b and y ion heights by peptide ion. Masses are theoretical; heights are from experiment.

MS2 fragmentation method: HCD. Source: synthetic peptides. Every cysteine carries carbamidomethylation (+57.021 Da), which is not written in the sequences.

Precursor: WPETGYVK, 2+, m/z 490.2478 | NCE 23
833.3828 / 5 [b7] | 793.4091 / 100 [y7] | 734.3144 / 3 [b6] | 696.3563 / 19 [y6] |
567.3137 / 23 [y5] | 466.2660 / 7 [y4] | 413.1819 / 1 [b3] | 409.2445 / 1 [y3] |
397.2082 / 34 [y7 2+] | 284.1393 / 6 [b2] | 246.1812 / 5 [y2] | 147.1128 / 13 [y1]

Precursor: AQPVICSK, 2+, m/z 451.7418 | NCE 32
703.3807 / 100 [y6] | 606.3279 / 16 [y5] | 507.2596 / 45 [y4] | 394.1755 / 34 [y3] |
352.1940 / 32 [y6 2+] | 234.1448 / 12 [y2] | 200.1030 / 37 [b2] | 147.1128 / 57 [y1]

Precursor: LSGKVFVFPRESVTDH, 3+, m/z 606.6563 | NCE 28
1432.7219 / 1 [y12] | 1333.6536 / 3 [y11] | 1186.5851 / 3 [y10] | 1087.5167 / 6 [y9] |
940.4483 / 8 [y8] | 878.5134 / 3 [b8] | 852.9388 / 25 [y15 2+] | 843.3955 / 1 [y7] |
831.9461 / 40 [b15 2+] | 809.4229 / 38 [y14 2+] | 780.9121 / 9 [y13 2+] | 774.4327 / 4 [b14 2+] |
731.4450 / 6 [b7] | 723.9088 / 3 [b13 2+] | 716.8646 / 100 [y12 2+] | 674.3746 / 2 [b12 2+] |
667.3304 / 100 [y11 2+] | 632.3766 / 6 [b6] | 630.8586 / 1 [b11 2+] | 593.7962 / 25 [y10 2+] |
558.2518 / 1 [y5] | 544.2620 / 19 [y9 2+] | 485.3082 / 26 [b5] | 471.2198 / 4 [y4] |
470.7278 / 8 [y8 2+] | 386.2398 / 16 [b4] | 372.1514 / 8 [y3] | 271.1037 / 14 [y2] |
258.1448 / 1 [b3] | 201.1234 / 15 [b2] | 156.0768 / 78 [y1]

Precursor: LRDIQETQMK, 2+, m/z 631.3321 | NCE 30
1115.5514 / 64 [b9] | 992.4717 / 17 [y8] | 984.5109 / 100 [b8] | 877.4448 / 6 [y7] |
856.4523 / 30 [b7] | 764.3607 / 5 [y6] | 755.4046 / 54 [b6] | 636.3021 / 5 [y5] |
626.3621 / 30 [b5] | 507.2596 / 35 [y4] | 498.3035 / 7 [b4] | 492.7591 / 8 [b8 2+] |
428.7298 / 19 [b7 2+] | 406.2119 / 8 [y3] | 385.2194 / 15 [b3] | 378.2060 / 4 [b6 2+] |
278.1533 / 53 [y2] | 270.1924 / 6 [b2] | 147.1128 / 58 [y1]

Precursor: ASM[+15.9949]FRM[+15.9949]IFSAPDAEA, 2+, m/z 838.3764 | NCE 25
1457.6552 / 5 [b13] | 1386.6180 / 5 [b12] | 1223.5725 / 1 [y11] | 1174.5383 / 100 [b10] |
1103.5012 / 21 [b9] | 1016.4692 / 24 [b8] | 869.4008 / 12 [b7] | 807.3519 / 5 [y8] |
793.8525 / 12 [b14 2+] | 756.3168 / 2 [b6] | 729.3312 / 14 [b13 2+] | 693.8127 / 8 [b12 2+] |
660.2835 / 7 [y7] | 636.2992 / 2 [b11 2+] | 609.2814 / 2 [b5] | 587.7728 / 8 [b10 2+] |
573.2515 / 15 [y6] | 552.2543 / 3 [b9 2+] | 508.7383 / 3 [b8 2+] | 502.2144 / 85 [y5] |
435.2040 / 1 [b7 2+] | 405.1616 / 1 [y4] | 290.1347 / 4 [y3] | 219.0975 / 3 [y2] |
159.0764 / 1 [b2]

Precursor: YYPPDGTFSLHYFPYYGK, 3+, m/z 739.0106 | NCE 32
1588.7107 / 3 [b13] | 1579.7579 / 4 [y13] | 1421.6888 / 2 [y11] | 1274.6205 / 6 [y10] |
1187.5884 / 5 [y9] | 1074.5044 / 20 [y8] | 944.9489 / 67 [y16 2+] | 937.4454 / 44 [y7] |
896.4225 / 73 [y15 2+] | 847.8961 / 19 [y14 2+] | 843.3854 / 7 [b14 2+] | 790.3826 / 23 [y13 2+] |
774.3821 / 46 [y6] | 711.3481 / 4 [y11 2+] | 627.3137 / 100 [y5] | 537.7558 / 24 [y8 2+] |
530.2609 / 12 [y4] | 424.1867 / 13 [b3] | 367.1976 / 48 [y3] | 327.1339 / 25 [b2] |
204.1343 / 49 [y2] | 147.1128 / 20 [y1]

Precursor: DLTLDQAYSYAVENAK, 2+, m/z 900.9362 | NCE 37
1115.5367 / 21 [y10] | 1044.4996 / 23 [y9] | 881.4363 / 36 [y8] | 794.4043 / 29 [y7] |
631.3409 / 28 [y6] | 560.3038 / 37 [y5] | 461.2354 / 51 [y4] | 332.1928 / 48 [y3] |
330.1660 / 85 [b3] | 229.1183 / 100 [b2] | 218.1499 / 26 [y2] | 147.1128 / 24 [y1]

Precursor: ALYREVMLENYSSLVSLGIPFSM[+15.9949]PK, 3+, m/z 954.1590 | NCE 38
1641.8557 / 8 [y15] | 1556.7413 / 9 [b13] | 1469.7094 / 5 [b12] | 1382.6772 / 6 [b11] |
1219.6140 / 51 [b10] | 1191.6442 / 11 [y11] | 1105.5710 / 53 [b9] | 1092.5758 / 16 [y10] |
1005.5438 / 6 [y9] | 976.5284 / 50 [b8] | 892.4597 / 31 [y8] | 863.4444 / 59 [b7] |
835.4382 / 19 [y7] | 732.4039 / 31 [b6] | 722.3542 / 100 [y6] | 691.8423 / 21 [b11 2+] |
633.3355 / 8 [b5] | 625.3014 / 4 [y5] | 610.3106 / 10 [b10 2+] | 553.2892 / 11 [b9 2+] |
488.7679 / 4 [b8 2+] | 478.2330 / 21 [y4] | 391.2010 / 11 [y3] | 244.1656 / 62 [y2] |
185.1284 / 6 [b2] | 147.1128 / 15 [y1]